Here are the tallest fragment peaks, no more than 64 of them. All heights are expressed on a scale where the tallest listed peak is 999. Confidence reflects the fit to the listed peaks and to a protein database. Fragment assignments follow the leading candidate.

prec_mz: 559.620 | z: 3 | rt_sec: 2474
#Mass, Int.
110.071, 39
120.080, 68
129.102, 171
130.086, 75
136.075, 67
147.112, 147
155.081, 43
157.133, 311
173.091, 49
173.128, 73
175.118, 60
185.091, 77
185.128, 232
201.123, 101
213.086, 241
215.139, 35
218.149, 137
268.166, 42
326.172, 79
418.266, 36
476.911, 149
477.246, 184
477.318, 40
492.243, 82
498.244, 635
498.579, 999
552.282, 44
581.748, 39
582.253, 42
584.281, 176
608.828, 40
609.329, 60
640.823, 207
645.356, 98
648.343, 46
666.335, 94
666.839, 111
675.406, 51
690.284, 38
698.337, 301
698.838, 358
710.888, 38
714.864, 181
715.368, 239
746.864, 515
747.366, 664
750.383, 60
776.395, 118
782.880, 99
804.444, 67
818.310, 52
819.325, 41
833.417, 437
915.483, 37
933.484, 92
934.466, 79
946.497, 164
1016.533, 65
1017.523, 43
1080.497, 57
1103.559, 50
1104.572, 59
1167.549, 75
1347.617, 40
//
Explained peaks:
- y1, 147.112
- y2, 218.149
- y4, 418.266
- y6, 675.406
- y7, 804.444
- y8, 933.484
- y10, 1167.549
- y10(2+), 584.281
- y11(2+), 640.823
- y12(2+), 698.337
- y13(2+), 746.864
- y13(3+), 498.244
- b2, 185.128
- y1-H2O, 129.102
- y1-NH3, 130.086
- y2-NH3, 201.123
- y8-H2O, 915.483
- y10-CH4SO, 1103.559
- y10-CH4SO(2+), 552.282
- y11-CH4SO(2+), 608.828
- y12-CH4SO(2+), 666.335
- y13-CH4SO(2+), 714.864
- a2, 157.133
- int(PDL), 326.172
- y13(3+) 13C, 498.579
- y11-CH4SO(2+) 13C, 609.329
- y12-CH4SO(2+) 13C, 666.839
- y12(2+) 13C, 698.838
- y13-CH4SO(2+) 13C, 715.368
- y13(2+) 13C, 747.366
- y10-CH4SO 13C, 1104.572
Proposed sequence: IAPDLSM(ox)EEKESIAK, probability 99%
Bond coverage: 10 of 14
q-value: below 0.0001
Source protein: Dihydroorotate dehydrogenase (quinone), mitochondrial (TGME49_210790, A0A125YJK1)
Organism: Toxoplasma gondii
Neutral mass: 1675.838 Da
Residues the ladder does not order: I1-A2, S6-M7, K10-E11, S12-I13

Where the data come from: Source species: Toxoplasma gondii ME49. Recorded for this sample: strain: ME49; extract: in-gel tryptic digest. For digestion, trypsin was used. Spectra were acquired on Orbitrap Eclipse.